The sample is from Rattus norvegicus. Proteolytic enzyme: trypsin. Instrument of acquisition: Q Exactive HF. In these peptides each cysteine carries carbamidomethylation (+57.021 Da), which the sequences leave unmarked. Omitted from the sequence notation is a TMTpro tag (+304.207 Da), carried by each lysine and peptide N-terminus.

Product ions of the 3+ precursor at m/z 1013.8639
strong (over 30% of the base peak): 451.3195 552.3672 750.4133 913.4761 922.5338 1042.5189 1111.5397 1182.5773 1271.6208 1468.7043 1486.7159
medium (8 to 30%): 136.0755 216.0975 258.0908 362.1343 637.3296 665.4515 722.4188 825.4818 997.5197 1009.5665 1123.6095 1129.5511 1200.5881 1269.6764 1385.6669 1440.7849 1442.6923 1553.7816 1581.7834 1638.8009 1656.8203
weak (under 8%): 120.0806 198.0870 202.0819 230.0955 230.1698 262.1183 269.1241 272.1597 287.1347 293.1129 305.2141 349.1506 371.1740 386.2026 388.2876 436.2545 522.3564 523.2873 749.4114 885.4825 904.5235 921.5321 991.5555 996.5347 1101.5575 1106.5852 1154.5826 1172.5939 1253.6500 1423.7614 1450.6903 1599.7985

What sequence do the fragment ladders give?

The precursor's neutral mass is 3038.570 Da, given m/z 1013.8639 and charge 3+.

y-ion series, C-terminus onward, starting at 19.018 (water plus a proton):
y1 451.3195: +432.3017 = K(+304.21)
y2 552.3672: +101.0477 = T
y3 665.4515: +113.0843 = L/I
y4 825.4818: +160.0303 = C(+57.02)
y5 922.5338: +97.0520 = P
y6 1009.5665: +87.0327 = S
y7 1123.6095: +114.0430 = N
y? 1440.7849: +317.1754 = residues left unassigned
Gap from the last y ion to MH+: 1598.79 = residues left unassigned

b ions, from the N-terminus, starting at a proton (1.007):
b1 436.2545: +435.2472 = M with the terminal +304.21
b2 523.2873: +87.0328 = S
b3 637.3296: +114.0423 = N
b4 750.4133: +113.0837 = L/I
b5 913.4761: +163.0628 = Y
b6 1042.5189: +129.0428 = E
b7 1129.5511: +87.0322 = S
b8 1200.5881: +71.0370 = A
b9 1271.6208: +71.0327 = A
b10 1385.6669: +114.0461 = N
b11 1486.7159: +101.0490 = T
b12 1599.7985: +113.0826 = L/I
b13 1656.8203: +57.0218 = G

Between the cleavages of b 1656.8203 and y 1123.6095, by the precursor mass: 260.15 = tentatively F + L/I, order unknown

These singly charged ions give only part of the sequence: MSNLYESAANTLG<gap 260.15>NSPCLTK. Mass does not tell L from I, so L stands for either.

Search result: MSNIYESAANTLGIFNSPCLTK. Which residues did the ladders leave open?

The gap of 260.15 is IF, calculated 260.152.
The peptide's calculated mass is 3038.570 Da.

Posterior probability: 99%
Peak assignments: 120.0806 = immonium F; 136.0755 = immonium Y; 198.0870 = internal NT-H2O; 202.0819 = internal SN; 216.0975 = internal NT; 230.0955 = internal PC-CO; 258.0908 = internal PC; 262.1183 = internal FN; 269.1241 = internal ANT-H2O; 272.1597 = internal TLG; 287.1347 = internal ANT; 293.1129 = internal YE; 305.2141 = intact tag; 349.1506 = internal FNS; 371.1740 = internal PCL; 386.2026 = internal NTLG; 436.2545 = b1; 451.3195 = y1; 523.2873 = b2; 552.3672 = y2; 637.3296 = b3; 665.4515 = y3; 722.4188 = a4; 750.4133 = b4; 825.4818 = y4; 885.4825 = a5; 904.5235 = y5-H2O; 913.4761 = b5; 922.5338 = y5; 991.5555 = y6-H2O; 1009.5665 = y6; 1042.5189 = b6; 1101.5575 = a7; 1106.5852 = y7-NH3; 1111.5397 = b7-H2O; 1123.6095 = y7; 1129.5511 = b7; 1172.5939 = a8; 1182.5773 = b8-H2O; 1200.5881 = b8; 1253.6500 = y8-NH3; 1271.6208 = b9; 1385.6669 = b10; 1423.7614 = y10-NH3; 1440.7849 = y10; 1468.7043 = b11-H2O; 1486.7159 = b11; 1581.7834 = b12-H2O; 1599.7985 = b12; 1638.8009 = b13-H2O; 1656.8203 = b13